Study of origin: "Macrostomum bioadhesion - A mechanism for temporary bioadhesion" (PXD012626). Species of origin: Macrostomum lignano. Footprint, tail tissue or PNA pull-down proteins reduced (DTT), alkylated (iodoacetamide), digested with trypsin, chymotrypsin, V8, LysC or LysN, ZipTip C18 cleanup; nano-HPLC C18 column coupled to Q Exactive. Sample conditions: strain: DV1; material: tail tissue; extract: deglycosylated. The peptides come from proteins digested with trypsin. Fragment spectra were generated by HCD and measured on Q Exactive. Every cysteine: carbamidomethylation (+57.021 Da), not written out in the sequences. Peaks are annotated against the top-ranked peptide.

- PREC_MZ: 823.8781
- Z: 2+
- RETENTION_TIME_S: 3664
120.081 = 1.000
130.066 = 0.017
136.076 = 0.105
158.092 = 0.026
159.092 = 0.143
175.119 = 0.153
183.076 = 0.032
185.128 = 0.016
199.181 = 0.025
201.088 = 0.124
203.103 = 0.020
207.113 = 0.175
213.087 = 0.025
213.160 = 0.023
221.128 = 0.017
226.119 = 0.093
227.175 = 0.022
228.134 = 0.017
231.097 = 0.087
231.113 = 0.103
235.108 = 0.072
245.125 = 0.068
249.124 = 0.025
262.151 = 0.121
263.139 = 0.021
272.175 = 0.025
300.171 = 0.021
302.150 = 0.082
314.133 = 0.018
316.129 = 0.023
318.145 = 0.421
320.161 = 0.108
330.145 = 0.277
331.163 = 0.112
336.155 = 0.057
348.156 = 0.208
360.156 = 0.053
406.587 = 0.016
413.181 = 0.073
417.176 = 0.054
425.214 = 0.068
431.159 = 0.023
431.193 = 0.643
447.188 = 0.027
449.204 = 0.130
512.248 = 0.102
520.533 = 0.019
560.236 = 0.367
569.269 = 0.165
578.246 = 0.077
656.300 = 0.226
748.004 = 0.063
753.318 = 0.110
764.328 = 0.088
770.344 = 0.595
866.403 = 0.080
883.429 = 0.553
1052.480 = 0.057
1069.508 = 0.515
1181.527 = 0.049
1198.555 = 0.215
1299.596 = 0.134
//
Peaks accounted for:
* 120.081 = imm F
* 136.076 = imm Y
* 158.092 = y1-NH3
* 159.092 = imm W
* 175.119 = y1
* 183.076 = b2-H2O
* 201.088 = b2
* 203.103 = internal TE-CO
* 207.113 = internal SF-CO
* 213.087 = internal TE-H2O
* 221.128 = internal FT-CO
* 228.134 = internal LN
* 231.097 = internal TE
* 231.113 = internal FT-H2O
* 235.108 = internal SF
* 245.125 = y2-NH3
* 249.124 = internal FT
* 262.151 = y2
* 272.175 = internal WL-CO
* 300.171 = internal WL
* 316.129 = internal EW
* 318.145 = internal SFT-H2O
* 320.161 = a3
* 330.145 = b3-H2O
* 336.155 = internal SFT
* 348.156 = b3
* 417.176 = internal TEW
* 425.214 = y3
* 431.193 = b4-H2O
* 449.204 = b4
* 512.248 = y4
* 560.236 = b5-H2O
* 569.269 = y5
* 578.246 = b5
* 656.300 = y6
* 753.318 = y7-NH3
* 764.328 = b6
* 770.344 = y7
* 866.403 = y8-NH3
* 883.429 = y8
* 1052.480 = y9-NH3
* 1069.508 = y9
* 1181.527 = y10-NH3
* 1198.555 = y10
* 1299.596 = y11
Suggested sequence: [Acetyl]-ASFTEWLNSGSYSR
P(correct): 0.99
Mods: acetylation on the N-terminus; Error: +2.7 ppm; Bond coverage: 12 of 13; Observed mass: 1645.742 Da